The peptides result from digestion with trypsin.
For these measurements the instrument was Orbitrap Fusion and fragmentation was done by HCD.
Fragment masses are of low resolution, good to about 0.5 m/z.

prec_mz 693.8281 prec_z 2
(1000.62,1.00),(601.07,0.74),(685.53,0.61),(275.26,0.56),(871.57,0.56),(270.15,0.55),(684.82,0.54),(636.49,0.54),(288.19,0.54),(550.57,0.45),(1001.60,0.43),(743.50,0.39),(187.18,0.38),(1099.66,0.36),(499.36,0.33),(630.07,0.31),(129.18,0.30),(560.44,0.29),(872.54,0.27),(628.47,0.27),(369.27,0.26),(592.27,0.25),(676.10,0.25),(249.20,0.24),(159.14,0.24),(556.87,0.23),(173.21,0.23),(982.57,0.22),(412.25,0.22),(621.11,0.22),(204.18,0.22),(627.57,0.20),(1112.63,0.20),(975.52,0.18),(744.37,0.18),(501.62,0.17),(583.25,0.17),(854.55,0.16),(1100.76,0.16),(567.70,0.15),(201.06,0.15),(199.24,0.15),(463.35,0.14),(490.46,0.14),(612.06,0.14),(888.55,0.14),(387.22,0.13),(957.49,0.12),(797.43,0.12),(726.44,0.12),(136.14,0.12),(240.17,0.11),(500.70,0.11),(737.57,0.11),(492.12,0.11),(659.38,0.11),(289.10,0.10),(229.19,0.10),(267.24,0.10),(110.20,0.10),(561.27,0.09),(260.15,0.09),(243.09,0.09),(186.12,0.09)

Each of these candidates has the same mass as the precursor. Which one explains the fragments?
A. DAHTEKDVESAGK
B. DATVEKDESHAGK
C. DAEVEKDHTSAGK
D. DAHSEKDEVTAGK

Choice B, DATVEKDESHAGK. b and y ions matched in the spectrum: 10 for A, 22 for B, 10 for C and 9 for D.

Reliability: 99%
Fragment ions:
1000.62: y9
601.07: y11++
275.26: y3
871.57: y8
270.15: b3-H2O
684.82: parent-H2O++
636.49: y12++
288.19: b3
550.57: y10++
1001.60: y9 13C
743.50: y7
187.18: b2
1099.66: y10
499.36: y5
129.18: y1-H2O
872.54: y8 13C
628.47: y6
369.27: b4-H2O
159.14: a2
556.87: b10++
982.57: y9-H2O
412.25: y4
204.18: y2
1112.63: b10
975.52: b9
744.37: y7 13C
854.55: y8-NH3
1100.76: y10 13C
888.55: b8
387.22: b4
957.49: b9-H2O
726.44: y7-NH3
110.20: immonium H
260.15: a3